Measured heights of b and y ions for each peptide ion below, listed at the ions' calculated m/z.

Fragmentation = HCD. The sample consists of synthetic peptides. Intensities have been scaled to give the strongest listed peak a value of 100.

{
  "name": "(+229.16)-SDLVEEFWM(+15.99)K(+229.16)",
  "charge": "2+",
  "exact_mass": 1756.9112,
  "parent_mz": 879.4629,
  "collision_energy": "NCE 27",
  "mz": [317.202, 376.276, 432.229, 523.311, 545.313, 644.382, 709.390, 773.424, 856.459, 902.467, 985.501, 1049.535, 1114.544, 1213.612, 1235.615, 1326.697, 1382.650, 1441.724],
  "rel_int": [17, 40, 100, 21, 34, 43, 21, 35, 34, 41, 23, 24, 20, 9, 9, 21, 5, 4],
  "assignment": ["b1", "y1", "b2", "y2", "b3", "b4", "y3", "b5", "y4", "b6", "y5", "b7", "y6", "y7", "b8", "y8", "b9", "y9"]
}

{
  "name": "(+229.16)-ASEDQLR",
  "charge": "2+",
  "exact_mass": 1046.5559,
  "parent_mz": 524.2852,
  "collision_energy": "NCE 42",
  "mz": [175.119, 288.203, 301.207, 388.239, 416.262, 517.282, 531.289, 632.309, 747.363, 760.367],
  "rel_int": [91, 13, 13, 11, 73, 25, 13, 100, 12, 39],
  "assignment": ["y1", "y2", "b1", "b2", "y3", "b3", "y4", "b4", "y6", "b5"]
}

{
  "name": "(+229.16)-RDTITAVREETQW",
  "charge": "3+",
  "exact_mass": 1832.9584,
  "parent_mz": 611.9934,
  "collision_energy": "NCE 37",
  "mz": [193.639, 205.097, 251.153, 301.677, 333.156, 358.219, 386.271, 408.742, 444.261, 493.795, 571.846, 602.346, 636.367, 700.888, 751.412, 815.442, 848.390, 947.458, 986.583, 1018.495, 1119.543, 1232.627, 1333.675],
  "rel_int": [11, 78, 100, 33, 6, 8, 11, 20, 24, 19, 16, 4, 12, 53, 46, 72, 7, 6, 4, 9, 12, 3, 6],
  "assignment": ["b1++", "y1", "b2++", "b3++", "y2", "b4++", "b1", "b5++", "b6++", "b7++", "b8++", "b3", "b9++", "b10++", "b11++", "b12++", "y6", "y7", "b7", "y8", "y9", "y10", "y11"]
}